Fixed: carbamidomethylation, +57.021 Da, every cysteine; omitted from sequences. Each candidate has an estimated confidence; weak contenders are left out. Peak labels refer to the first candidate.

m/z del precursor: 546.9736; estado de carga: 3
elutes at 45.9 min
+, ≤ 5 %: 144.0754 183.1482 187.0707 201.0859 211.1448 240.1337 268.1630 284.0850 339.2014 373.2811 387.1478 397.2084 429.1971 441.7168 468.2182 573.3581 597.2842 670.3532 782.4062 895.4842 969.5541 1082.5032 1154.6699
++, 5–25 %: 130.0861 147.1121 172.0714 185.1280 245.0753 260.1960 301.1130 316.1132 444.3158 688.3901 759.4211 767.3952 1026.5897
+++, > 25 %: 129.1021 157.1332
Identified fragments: y1-H2O 129.1021; y1-NH3 130.0861; internal-NG-CO 144.0754; y1 147.1121; a2 157.1332; internal-NG 172.0714; internal-PL-CO 183.1482; b2 185.1280; internal-GE 187.0707; internal-EA 201.0859; internal-PL 211.1448; internal-DE 245.0753; y2 260.1960; internal-GPL 268.1630; internal-NGE 301.1130; internal-ADE 316.1132; internal-GPLA 339.2014; y3 373.2811; internal-ADEA 387.1478; internal-PLAD 397.2084; internal-LADE 429.1971; y4 444.3158; y5 573.3581; internal-PLADEA 597.2842; b7 670.3532; y6 688.3901; y7 759.4211; b8 767.3952; y9 969.5541; y10 1026.5897; y11 1154.6699
Best candidate: ALNGEKGPLADEAIIK - 99%
Modifications: none
Theoretical neutral mass: 1637.8988 Da
Mass error: +0.1 ppm
Share of listed intensity explained: 95%
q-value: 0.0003
Neutral mass: 1637.899 Da
Order not shown by the fragments: A1-L2, N3-E5

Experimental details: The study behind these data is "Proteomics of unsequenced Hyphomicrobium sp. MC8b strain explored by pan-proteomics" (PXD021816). The sample derives from Hyphomicrobium sp. MC8b. Conditions of this sample: strain: MC8b; material: cells; medium: mineral minimal medium; time: exponential phase; genome: PRJEB40967. Digestion enzyme: trypsin. Acquisition was done on Q Exactive HF.